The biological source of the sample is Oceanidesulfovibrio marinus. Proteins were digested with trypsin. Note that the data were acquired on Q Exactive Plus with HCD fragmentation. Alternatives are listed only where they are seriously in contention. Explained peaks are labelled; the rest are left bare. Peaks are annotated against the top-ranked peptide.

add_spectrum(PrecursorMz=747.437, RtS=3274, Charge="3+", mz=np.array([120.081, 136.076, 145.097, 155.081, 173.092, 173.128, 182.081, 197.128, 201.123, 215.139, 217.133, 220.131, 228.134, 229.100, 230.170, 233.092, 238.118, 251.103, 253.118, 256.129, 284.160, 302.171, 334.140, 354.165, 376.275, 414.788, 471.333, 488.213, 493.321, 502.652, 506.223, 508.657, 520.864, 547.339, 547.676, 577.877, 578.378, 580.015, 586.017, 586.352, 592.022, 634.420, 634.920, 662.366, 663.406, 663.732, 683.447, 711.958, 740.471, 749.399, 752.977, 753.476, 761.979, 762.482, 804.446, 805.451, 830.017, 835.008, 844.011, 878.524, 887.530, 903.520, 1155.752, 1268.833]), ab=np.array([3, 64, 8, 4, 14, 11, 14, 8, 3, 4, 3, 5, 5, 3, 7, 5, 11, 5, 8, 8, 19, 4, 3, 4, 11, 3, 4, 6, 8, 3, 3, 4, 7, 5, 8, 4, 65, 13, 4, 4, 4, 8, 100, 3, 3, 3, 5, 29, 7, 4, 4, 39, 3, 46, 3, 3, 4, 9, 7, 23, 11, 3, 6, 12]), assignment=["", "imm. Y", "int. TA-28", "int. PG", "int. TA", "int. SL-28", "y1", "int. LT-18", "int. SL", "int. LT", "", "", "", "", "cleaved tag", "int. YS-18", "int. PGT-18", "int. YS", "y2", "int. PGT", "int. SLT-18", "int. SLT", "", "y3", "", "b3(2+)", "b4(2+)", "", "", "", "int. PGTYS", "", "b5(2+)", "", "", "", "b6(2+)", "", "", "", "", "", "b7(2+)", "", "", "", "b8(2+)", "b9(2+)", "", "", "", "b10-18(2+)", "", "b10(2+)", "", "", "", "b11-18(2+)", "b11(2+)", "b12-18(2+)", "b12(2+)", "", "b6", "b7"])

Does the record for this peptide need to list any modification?
Yes: a TMT 6/10/11-plex tag on the N-terminus and a TMT 6/10/11-plex tag on K1.

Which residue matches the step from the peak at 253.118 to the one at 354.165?
For a gap of 101.047, the match is threonine (T), with residue mass 101.048.

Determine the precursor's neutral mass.
2239.289 Da, from (m/z − 1.00728) × 3.

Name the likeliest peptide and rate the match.
1. (+229.16)-K(+229.16)LQLVDLPGTYSLTAY	almost certain